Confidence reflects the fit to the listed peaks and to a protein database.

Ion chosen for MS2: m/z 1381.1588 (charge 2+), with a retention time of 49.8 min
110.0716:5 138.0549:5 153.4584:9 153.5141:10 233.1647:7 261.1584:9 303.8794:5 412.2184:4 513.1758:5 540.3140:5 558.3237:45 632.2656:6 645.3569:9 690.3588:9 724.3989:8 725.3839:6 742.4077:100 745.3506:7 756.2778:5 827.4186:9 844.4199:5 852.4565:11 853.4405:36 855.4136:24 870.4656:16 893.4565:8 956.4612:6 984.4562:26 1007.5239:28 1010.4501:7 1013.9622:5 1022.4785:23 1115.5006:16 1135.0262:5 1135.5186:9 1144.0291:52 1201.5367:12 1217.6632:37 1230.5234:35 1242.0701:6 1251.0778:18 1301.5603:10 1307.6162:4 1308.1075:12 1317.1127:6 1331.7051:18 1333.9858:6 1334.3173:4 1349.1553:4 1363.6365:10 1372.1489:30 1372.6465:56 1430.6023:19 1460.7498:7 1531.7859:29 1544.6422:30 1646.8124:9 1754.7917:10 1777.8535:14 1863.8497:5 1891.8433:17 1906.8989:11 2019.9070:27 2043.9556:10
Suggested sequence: FIVDGWHEMDAENPLHQPSPSLNK - very strong, 99%
Mods: none
Molecular formula: C123H181N33O38S
Share of listed intensity explained: 90%
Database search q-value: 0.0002
Protein match: Hydroxyacyl-coenzyme A dehydrogenase, mitochondrial (HADH, Q16836)
Taxon: Homo sapiens
Observed mass: 2760.303 Da
Identified fragments:
y5: 558.3237
y6: 645.3569
y7: 742.4077
y8: 870.4656
y9: 1007.5239
y11: 1217.6632
y12: 1331.7051
y13: 1460.7498
y14: 1531.7859
y15: 1646.8124
y16: 1777.8535
y17: 1906.8989
y18: 2043.9556
y18^2+: 1022.4785
y20^2+: 1144.0291
y21^2+: 1201.5367
y23^2+: 1307.6162
b2: 261.1584
b7: 855.4136
b8: 984.4562
b9: 1115.5006
b10: 1230.5234
b11: 1301.5603
b12: 1430.6023
b13: 1544.6422
b15: 1754.7917
b16: 1891.8433
b17: 2019.9070
b17^2+: 1010.4501
b22^2+: 1251.0778
b23^2+: 1308.1075
y5-H2O: 540.3140
y7-H2O: 724.3989
y7-NH3: 725.3839
y8-H2O: 852.4565
y8-NH3: 853.4405
y18-NH3^2+: 1013.9622
y20-H2O^2+: 1135.0262
y20-NH3^2+: 1135.5186
b22-H2O^2+: 1242.0701
a2: 233.1647
a7: 827.4186
a8: 956.4612
a16: 1863.8497
precursor-H2O^2+: 1372.1489
precursor-NH3^2+: 1372.6465
PSLN internal: 412.2184
HEMD internal: 513.1758
immonium H: 110.0716

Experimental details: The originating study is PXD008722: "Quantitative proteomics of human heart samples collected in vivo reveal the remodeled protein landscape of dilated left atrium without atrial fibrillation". Species: Homo sapiens. Recorded for this sample: material: right atrium biopsy; clinical group: mitral valve regurgitation; fraction: 9. The peptides result from digestion with trypsin. The measurements used Q Exactive as the mass spectrometer and HCD for fragmentation.